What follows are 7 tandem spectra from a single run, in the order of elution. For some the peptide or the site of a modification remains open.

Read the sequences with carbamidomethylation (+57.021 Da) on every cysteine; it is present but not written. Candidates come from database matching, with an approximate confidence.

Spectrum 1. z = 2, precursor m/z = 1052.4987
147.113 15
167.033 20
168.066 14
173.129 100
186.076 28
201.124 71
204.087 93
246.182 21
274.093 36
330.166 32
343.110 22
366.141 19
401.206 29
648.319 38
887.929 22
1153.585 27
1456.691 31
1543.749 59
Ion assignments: {"y1": 147.113, "a2": 173.129, "b2": 201.124, "y2": 246.182, "b3": 330.166, "b4": 401.206, "y5": 648.319, "y15++": 887.929, "b13": 1456.691, "y13": 1543.749}
Assignment: TVEACPVIREEGDNCQVK
Conf.: 0.90

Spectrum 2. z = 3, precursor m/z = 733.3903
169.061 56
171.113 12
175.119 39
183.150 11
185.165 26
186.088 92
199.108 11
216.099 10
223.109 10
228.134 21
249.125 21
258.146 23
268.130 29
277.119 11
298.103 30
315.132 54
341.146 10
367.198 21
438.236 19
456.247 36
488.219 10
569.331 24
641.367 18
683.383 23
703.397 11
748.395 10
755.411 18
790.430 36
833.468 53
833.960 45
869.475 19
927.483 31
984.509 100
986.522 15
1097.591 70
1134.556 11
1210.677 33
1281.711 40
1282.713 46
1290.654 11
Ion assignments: {"b2-NH3": 169.061, "VA internal": 171.113, "y1": 175.119, "b2": 186.088, "PT internal": 199.108, "GGL internal": 228.134, "EF-CO internal": 249.125, "SVA internal": 258.146, "EF internal": 277.119, "b3-NH3": 298.103, "b3": 315.132, "PTSVA internal": 456.247, "PTSVAI internal": 569.331, "y13++": 641.367, "y7": 703.397, "b15++": 748.395, "y8": 790.430, "y17++": 833.468, "y9": 927.483, "y10": 984.509, "y11": 1097.591, "y12": 1210.677, "y13": 1281.711, "y13 13C": 1282.713}
Assignment: GQEFAPTSVAIIGHSMGGLVAR
Conf.: 0.99

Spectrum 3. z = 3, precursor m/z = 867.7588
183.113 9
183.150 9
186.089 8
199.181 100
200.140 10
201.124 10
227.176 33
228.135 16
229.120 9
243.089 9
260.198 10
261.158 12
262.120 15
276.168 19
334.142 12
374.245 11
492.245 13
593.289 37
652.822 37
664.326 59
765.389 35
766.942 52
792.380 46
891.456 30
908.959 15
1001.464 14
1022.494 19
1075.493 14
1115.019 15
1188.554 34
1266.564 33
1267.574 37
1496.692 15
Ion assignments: {"a2": 199.181, "NL-CO internal": 200.140, "b2": 227.176, "NL internal": 228.135, "IF internal": 261.158, "FN internal": 262.120, "y2": 276.168, "b3": 374.245, "y4": 492.245, "y5": 593.289, "y6": 664.326, "y7": 792.380, "y8": 891.456, "y9": 1022.494, "y11": 1266.564, "y11 13C": 1267.574}
Assignment: IIFNLNDFETKEDMVQATSETR
Conf.: 0.90

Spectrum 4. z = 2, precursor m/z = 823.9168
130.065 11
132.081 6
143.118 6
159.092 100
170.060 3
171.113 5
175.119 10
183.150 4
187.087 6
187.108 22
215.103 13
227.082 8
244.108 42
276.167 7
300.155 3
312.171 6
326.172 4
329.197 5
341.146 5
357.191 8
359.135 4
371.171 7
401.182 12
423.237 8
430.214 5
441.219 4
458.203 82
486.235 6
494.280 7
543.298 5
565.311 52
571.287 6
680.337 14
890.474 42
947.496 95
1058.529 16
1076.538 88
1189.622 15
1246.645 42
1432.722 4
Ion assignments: {"y1": 175.119, "IPD internal": 326.172, "b4": 401.182, "a5": 430.214, "b5": 458.203, "a6": 543.298, "b6": 571.287, "y10-H2O": 1058.529, "y10": 1076.538, "y11": 1189.622, "y12": 1246.645}
Assignment: [Acetyl]-MVGAGISTPSGIPDFR
Conf.: 0.90

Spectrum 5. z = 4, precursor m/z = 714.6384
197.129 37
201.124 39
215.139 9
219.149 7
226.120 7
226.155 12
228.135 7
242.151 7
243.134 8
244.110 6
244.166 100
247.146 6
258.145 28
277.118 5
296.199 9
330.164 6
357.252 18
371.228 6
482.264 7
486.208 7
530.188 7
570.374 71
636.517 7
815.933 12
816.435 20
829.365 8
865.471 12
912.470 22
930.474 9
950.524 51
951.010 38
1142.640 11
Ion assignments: {"PV internal": 197.129, "b2": 201.124, "TI internal": 215.139, "VF-CO internal": 219.149, "y2-H2O": 226.155, "LE internal": 243.134, "y2": 244.166, "VF internal": 247.146, "b3": 258.145, "FE internal": 277.118, "PVV internal": 296.199, "SLE internal": 330.164, "y3": 357.252, "b4": 371.228, "y14++": 815.933, "y14++ 13C": 816.435, "y15++": 865.471, "b9-H2O": 912.470, "b9": 930.474}
Assignment: SLGLSLEETPVVFENVSFHQATILPK
Conf.: 0.90

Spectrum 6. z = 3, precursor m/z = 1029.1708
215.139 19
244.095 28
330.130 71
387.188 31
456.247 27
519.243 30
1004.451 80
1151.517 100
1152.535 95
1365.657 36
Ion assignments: {"IT internal": 215.139, "QD internal": 244.095, "b3": 330.130, "y3-H2O": 387.188, "VLQD internal": 456.247, "y4": 519.243, "y8": 1004.451, "y9": 1151.517, "y11": 1365.657}
Assignment: AEEITSDATYVLQDLATLFDELQNEEK
Conf.: 0.60
Not ruled out: anything else (prob. 0.40)

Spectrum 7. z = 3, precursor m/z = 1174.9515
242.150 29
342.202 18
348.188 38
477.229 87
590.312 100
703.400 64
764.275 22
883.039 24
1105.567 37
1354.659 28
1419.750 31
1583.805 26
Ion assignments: {"IQ internal": 242.150, "IID internal": 342.202, "y3": 348.188, "y4": 477.229, "y5": 590.312, "y6": 703.400, "y10": 1105.567, "y13": 1419.750}
Assignment: SAVGTLSGNSSNVIQLIIDAYNSLSSEVILENSK
Conf.: 0.60
Not ruled out: anything else (prob. 0.40)

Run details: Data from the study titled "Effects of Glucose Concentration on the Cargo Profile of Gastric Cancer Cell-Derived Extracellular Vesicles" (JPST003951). The sample under study is from Mus musculus. EVs isolated from conditioned media of GAN-KP cells; proteins analysed by LC-MS/MS on a Q Exactive and searched against SwissProt Mus musculus. Recorded for this sample: strain: GAN-KP gastric cancer cells; material: extracellular vesicles from conditioned medium. Enzyme: trypsin. Instrument | Q Exactive.